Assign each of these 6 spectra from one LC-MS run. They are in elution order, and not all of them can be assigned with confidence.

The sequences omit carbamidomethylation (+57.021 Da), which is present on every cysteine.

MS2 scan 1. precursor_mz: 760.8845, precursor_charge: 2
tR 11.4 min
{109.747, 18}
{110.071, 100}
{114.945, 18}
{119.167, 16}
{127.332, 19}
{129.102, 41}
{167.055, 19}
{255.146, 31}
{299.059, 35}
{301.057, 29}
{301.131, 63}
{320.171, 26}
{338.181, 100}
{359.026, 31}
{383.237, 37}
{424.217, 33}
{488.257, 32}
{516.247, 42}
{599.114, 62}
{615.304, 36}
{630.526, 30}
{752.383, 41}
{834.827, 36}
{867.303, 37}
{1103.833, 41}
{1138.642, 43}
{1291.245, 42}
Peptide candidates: not identified
Precursor neutral mass: 1519.754 Da

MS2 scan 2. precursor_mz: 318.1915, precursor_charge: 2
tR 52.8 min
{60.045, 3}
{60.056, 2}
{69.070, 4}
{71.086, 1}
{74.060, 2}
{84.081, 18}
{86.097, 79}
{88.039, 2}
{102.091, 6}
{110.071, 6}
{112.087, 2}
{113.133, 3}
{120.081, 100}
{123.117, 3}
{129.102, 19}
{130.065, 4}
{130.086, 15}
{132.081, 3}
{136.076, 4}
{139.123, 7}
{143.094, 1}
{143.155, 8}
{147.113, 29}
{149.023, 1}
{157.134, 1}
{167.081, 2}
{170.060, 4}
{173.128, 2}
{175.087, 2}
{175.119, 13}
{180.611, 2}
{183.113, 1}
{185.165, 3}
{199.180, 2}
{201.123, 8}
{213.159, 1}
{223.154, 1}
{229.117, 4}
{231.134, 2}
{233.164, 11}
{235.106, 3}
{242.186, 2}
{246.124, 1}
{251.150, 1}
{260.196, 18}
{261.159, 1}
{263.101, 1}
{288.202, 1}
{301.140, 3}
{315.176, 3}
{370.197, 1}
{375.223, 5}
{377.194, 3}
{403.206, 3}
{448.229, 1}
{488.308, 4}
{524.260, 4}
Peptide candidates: no peptide assigned
Precursor neutral mass: 634.368 Da

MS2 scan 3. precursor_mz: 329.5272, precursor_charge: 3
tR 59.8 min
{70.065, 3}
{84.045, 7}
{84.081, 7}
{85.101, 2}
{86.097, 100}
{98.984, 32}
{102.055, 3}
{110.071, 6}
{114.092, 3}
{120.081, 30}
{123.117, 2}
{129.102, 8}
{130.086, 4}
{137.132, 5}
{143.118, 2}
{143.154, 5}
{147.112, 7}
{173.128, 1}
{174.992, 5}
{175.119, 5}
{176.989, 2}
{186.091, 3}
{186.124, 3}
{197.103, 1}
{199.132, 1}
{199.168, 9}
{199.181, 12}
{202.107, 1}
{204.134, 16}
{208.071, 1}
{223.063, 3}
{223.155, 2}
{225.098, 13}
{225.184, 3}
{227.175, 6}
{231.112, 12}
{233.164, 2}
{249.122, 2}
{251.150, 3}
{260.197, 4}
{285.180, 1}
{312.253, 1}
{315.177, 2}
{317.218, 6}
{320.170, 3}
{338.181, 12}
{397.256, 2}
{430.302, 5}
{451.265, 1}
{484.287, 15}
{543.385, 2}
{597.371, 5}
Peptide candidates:
  EFLISHIK (80%)
  anything else (20%)
Precursor neutral mass: 985.560 Da
Peaks accounted for: 86.097 = immonium L/I, 120.081 = immonium F, 484.287 = y4, 225.098 = internal SH, 199.181 = internal LI-CO, 338.181 = internal ISH, 129.102 = y1-H2O, 84.045 = immonium E-H2O, 84.081 = immonium K-NH3, 147.112 = y1, 110.071 = immonium H, 227.175 = internal LI, 597.371 = y5, 130.086 = y1-NH3, 260.197 = y2, 102.055 = a1, 251.150 = internal HI, 320.170 = internal ISH-H2O, 223.155 = internal HI-CO, 397.256 = y3, 249.122 = a2, 199.132 = y3 2+, 197.103 = internal SH-CO, 451.265 = internal LISH

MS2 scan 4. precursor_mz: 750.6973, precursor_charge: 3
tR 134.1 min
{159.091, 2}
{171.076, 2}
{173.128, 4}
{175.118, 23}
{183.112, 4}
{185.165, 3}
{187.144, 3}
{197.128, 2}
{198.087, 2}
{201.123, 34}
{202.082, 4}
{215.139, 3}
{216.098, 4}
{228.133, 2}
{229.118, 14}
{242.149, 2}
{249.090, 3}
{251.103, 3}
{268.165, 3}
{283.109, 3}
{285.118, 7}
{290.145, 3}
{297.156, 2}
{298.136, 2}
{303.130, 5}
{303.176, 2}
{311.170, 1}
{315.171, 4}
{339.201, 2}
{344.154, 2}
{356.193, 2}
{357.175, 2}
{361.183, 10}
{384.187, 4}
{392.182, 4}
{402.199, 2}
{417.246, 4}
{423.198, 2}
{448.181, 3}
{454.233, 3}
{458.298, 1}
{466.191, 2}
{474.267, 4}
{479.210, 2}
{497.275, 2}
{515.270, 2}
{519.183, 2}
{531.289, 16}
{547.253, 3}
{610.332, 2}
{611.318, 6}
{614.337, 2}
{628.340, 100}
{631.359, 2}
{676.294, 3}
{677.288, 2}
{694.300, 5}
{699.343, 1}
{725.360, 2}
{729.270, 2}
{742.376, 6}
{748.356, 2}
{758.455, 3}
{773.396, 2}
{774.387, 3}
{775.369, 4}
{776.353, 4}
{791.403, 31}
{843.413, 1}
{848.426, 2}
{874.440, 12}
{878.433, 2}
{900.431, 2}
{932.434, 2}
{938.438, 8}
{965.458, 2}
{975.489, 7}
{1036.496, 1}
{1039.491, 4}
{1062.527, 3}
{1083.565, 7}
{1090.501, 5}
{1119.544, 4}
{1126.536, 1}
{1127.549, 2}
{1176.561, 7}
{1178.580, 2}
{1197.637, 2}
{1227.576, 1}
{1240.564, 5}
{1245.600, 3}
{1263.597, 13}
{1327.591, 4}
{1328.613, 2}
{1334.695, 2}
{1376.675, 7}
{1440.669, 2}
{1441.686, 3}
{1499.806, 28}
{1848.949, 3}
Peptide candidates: no reliable match
Precursor neutral mass: 2249.070 Da

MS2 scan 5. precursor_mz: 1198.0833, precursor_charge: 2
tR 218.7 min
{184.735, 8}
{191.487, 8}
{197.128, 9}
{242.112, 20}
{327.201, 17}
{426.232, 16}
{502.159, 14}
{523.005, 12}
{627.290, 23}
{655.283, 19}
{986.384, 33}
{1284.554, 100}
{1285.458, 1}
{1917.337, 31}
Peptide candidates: none found
Precursor neutral mass: 2394.152 Da

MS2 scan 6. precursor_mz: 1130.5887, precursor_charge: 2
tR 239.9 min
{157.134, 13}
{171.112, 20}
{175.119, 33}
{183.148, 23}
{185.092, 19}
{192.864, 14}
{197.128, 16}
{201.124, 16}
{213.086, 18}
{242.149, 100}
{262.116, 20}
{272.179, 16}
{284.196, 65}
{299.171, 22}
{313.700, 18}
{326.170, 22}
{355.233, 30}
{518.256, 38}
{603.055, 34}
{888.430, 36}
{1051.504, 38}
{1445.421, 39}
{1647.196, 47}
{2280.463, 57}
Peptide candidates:
  LGLALNFSVFFYEIQNDAAK (90%)
Precursor neutral mass: 2259.163 Da
Peaks accounted for: 242.149 = internal GLA, 284.196 = b3, 518.256 = y5, 1051.504 = y9, 888.430 = y8, 355.233 = b4, 299.171 = internal ALN, 171.112 = b2, 201.124 = y2-NH3

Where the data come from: Sampled organism(s): Schistosoma mansoni. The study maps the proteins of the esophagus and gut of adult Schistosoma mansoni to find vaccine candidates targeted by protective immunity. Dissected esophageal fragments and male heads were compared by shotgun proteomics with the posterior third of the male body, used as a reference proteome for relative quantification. Experimental condition: material: male posterior third (back end); time: adult, 45 days after mouse infection; sex: male. Protease for the digest: trypsin.